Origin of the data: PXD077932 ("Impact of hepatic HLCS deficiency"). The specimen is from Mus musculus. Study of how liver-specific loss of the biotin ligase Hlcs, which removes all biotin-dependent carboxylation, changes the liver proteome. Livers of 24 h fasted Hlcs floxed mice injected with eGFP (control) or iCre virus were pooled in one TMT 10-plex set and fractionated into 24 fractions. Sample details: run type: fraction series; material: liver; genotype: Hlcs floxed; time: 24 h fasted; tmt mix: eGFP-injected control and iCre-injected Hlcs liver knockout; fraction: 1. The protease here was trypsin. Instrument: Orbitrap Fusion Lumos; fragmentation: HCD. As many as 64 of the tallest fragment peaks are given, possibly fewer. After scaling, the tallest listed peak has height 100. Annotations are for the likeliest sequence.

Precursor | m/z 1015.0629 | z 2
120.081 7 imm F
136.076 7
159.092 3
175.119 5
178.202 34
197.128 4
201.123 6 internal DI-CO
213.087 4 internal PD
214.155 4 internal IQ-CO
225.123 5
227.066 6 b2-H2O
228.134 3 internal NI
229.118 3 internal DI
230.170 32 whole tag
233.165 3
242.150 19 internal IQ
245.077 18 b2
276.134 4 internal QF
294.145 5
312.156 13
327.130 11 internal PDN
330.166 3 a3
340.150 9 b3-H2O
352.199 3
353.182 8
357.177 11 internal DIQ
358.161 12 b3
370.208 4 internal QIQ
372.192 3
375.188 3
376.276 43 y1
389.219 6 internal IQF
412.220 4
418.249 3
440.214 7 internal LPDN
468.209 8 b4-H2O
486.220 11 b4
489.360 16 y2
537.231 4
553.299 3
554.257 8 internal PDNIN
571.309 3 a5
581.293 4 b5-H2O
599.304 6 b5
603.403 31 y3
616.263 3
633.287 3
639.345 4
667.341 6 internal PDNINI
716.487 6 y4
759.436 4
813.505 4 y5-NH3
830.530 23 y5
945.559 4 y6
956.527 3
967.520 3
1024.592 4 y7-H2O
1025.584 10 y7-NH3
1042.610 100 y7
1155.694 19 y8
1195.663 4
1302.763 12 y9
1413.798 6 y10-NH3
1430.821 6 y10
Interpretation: EDIQIQFLPDNINIK[TMT6plex]
Probability correct: 0.99
Molecular formula: C89[13C]4H150N21[15N]O28
Mass error: +0.9 ppm
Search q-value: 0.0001
Species: Mus musculus
Observed mass: 2028.111 Da